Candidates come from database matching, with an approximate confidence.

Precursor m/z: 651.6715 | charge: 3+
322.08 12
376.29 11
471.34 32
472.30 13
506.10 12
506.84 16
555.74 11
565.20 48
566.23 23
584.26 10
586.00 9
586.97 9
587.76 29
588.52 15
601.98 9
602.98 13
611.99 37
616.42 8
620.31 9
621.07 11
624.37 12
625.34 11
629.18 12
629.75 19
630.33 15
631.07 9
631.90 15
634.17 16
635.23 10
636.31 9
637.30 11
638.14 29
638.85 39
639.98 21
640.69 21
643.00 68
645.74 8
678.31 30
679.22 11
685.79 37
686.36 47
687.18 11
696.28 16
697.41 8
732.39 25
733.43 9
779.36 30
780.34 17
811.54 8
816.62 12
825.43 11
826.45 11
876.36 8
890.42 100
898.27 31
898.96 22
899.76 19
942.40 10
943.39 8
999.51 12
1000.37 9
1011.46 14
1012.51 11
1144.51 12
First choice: [+229.1629]-AGLPGAEEGYTLDQFR
Posterior probability: 99%
Not ruled out: none close
PTMs: a TMT 6/10/11-plex tag on the N-terminus
Calculated mass: 1951.9842 Da
Mass error: +4.3 ppm
Explained intensity: 41%
Protein: Mannonate dehydratase (uxuA, Q8XEG9)
Position in protein: 179-194
Species: Escherichia coli
Residues the ladder does not order: A1-L3, P4-E7, D13-Q14
Ion assignments:
m/z 890.42: b15(2+)
m/z 565.20: y4
m/z 685.79: b12-H2O(2+)
m/z 471.34: b3
m/z 779.36: y6
m/z 678.31: y5
m/z 587.76: b10(2+)
m/z 566.23: y4 iso1
m/z 780.34: y6 iso1
m/z 1011.46: b9
m/z 472.30: b3 iso1
m/z 816.62: b14(2+)
m/z 629.18: y10(2+) or b11-H2O(2+)
m/z 999.51: y8
m/z 322.08: y2
m/z 825.43: b7
m/z 1012.51: b9 iso1
m/z 679.22: y5 iso1
m/z 942.40: y7
m/z 1000.37: y8 iso1
m/z 645.74: p-H2O(3+)
m/z 943.39: y7 iso1

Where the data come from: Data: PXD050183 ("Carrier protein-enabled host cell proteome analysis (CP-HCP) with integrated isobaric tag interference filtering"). The biological material was derived from Escherichia coli. Digestion enzyme: trypsin. Data were collected with CID fragmentation on Orbitrap Fusion. Fragments were measured at unit resolution, so match them within 0.5 m/z.